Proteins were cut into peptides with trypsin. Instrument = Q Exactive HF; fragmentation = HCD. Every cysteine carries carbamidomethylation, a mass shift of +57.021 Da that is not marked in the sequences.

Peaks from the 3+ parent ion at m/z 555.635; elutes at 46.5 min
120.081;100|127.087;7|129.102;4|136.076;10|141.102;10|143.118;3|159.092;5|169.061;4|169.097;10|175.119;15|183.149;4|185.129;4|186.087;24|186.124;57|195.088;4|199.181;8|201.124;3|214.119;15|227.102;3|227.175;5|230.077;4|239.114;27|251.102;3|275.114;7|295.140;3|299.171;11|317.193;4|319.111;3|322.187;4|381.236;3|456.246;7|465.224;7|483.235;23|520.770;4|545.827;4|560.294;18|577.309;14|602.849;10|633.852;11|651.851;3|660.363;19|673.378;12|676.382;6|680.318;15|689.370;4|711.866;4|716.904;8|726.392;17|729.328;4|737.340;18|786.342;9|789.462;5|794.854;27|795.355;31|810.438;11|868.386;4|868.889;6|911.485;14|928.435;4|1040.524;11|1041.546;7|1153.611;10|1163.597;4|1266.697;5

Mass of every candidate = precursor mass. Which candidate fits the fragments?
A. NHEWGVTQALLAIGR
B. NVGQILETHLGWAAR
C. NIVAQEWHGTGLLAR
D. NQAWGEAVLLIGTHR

The answer is B, NVGQILETHLGWAAR. b and y ions matched: 1 for A, 15 for B, 1 for C and 2 for D.

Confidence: very high
Annotation:
159.092  imm. W
175.119  y1
186.124  a2
214.119  b2
299.171  int. GQI
317.193  y3
456.246  y8 2+
520.770  y9 2+
560.294  y5
577.309  y10 2+
633.852  y11 2+
673.378  y6
689.370  y12-NH3 2+
726.392  y13 2+
810.438  y7
911.485  y8
1040.524  y9
1153.611  y10
1266.697  y11